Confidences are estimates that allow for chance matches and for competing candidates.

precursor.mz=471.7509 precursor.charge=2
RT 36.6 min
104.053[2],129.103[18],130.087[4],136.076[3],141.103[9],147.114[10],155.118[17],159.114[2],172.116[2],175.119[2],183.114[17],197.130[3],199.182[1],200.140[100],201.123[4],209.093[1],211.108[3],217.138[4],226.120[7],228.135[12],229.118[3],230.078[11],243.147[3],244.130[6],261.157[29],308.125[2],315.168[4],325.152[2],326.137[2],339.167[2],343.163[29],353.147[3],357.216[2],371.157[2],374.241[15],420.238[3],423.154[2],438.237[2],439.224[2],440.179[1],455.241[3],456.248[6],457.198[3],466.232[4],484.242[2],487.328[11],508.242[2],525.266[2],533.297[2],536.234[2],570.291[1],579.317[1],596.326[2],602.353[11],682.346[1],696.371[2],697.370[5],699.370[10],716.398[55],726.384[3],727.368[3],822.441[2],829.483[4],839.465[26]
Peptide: [-17.0265]-QLNASLADK 0.90
Calculated monoisotopic mass: 941.4818 Da | Share of listed intensity explained: 10% | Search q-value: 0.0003 | Source protein: Elongation factor 1-beta (EFB1, P32471) | Protein's organism: Saccharomyces cerevisiae | Neutral mass: 941.487 Da | Residues the ladder does not order: Q1-N3, S5-D8
Identified fragments: 147.114 -> y1 | 533.297 -> y5 | 339.167 -> b3 | 129.103 -> y1-H2O | 130.087 -> y1-NH3 | 244.130 -> y2-H2O | 315.168 -> y3-H2O | 197.130 -> a2

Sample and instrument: Organism(s): Saccharomyces cerevisiae. The sample: material: mitochondria; genotype: fmp40 deletion; method: Orbitrap Exploris 480, DDA positive mode. Proteins were subjected to digestion with trypsin. How were the ions fragmented? By HCD.